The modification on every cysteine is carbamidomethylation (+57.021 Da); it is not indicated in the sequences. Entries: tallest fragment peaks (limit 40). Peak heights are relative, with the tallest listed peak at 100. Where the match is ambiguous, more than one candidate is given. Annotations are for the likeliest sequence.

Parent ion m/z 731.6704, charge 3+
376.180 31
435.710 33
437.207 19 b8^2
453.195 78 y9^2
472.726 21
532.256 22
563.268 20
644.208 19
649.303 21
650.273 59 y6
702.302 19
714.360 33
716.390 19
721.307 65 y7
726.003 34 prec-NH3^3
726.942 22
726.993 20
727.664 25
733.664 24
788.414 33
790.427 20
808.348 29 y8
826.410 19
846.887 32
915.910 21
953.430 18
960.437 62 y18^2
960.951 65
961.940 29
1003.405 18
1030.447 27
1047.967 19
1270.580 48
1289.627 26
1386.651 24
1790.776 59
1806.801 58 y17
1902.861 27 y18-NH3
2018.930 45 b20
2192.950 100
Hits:
1. SSVIDSFHITSNPSASESGDR (very likely, 90%)
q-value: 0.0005
Species: Mus musculus
Precursor neutral mass: 2191.989 Da
Termini: one end was not made by the enzyme

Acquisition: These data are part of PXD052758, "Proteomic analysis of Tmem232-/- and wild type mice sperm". Organism(s): Mus musculus. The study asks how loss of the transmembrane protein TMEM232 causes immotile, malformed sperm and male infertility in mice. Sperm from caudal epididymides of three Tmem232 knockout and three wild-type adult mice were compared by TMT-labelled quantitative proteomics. Experimental condition: material: sperm from caudal epididymis; time: 8 weeks old; multiplexed genotypes: Tmem232 knockout and wild type. Digestion enzyme: trypsin. Analysis was carried out on timsTOF Pro. Charge deconvolution was applied to those fragments whose charge was readable.